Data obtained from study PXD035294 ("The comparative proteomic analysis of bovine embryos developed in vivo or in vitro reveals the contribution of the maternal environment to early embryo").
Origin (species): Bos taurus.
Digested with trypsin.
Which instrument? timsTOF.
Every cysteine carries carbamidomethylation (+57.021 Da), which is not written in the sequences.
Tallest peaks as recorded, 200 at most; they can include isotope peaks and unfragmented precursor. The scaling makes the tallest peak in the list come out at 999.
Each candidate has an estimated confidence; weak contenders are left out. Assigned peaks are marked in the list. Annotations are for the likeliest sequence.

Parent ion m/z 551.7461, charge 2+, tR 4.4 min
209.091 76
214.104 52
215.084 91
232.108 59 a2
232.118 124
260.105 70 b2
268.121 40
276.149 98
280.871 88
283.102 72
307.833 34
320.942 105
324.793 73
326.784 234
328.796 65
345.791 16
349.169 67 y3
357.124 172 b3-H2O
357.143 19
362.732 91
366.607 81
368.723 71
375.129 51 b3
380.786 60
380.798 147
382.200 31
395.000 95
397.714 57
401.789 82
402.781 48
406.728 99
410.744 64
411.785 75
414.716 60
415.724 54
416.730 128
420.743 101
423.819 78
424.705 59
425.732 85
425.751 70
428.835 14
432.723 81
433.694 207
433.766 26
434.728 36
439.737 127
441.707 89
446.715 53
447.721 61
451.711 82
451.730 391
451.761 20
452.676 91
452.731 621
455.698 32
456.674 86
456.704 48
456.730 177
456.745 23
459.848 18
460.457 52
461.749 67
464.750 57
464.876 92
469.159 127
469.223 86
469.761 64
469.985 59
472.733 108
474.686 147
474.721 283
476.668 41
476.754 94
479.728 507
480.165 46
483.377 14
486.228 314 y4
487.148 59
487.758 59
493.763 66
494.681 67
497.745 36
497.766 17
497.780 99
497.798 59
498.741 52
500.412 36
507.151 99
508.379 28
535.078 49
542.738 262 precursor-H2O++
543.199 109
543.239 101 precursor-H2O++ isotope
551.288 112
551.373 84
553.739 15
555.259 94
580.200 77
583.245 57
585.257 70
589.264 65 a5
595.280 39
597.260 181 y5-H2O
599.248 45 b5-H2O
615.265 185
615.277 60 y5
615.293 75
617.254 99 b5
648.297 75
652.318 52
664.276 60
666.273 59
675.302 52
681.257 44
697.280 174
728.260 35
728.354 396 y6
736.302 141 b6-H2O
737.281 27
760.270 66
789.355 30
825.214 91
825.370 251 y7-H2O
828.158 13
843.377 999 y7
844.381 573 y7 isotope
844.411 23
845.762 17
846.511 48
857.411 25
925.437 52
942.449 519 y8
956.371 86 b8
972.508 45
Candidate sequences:
- CVDLEHSDK - 99%
Modified residues: only the fixed ones
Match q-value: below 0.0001
Organism: Bos taurus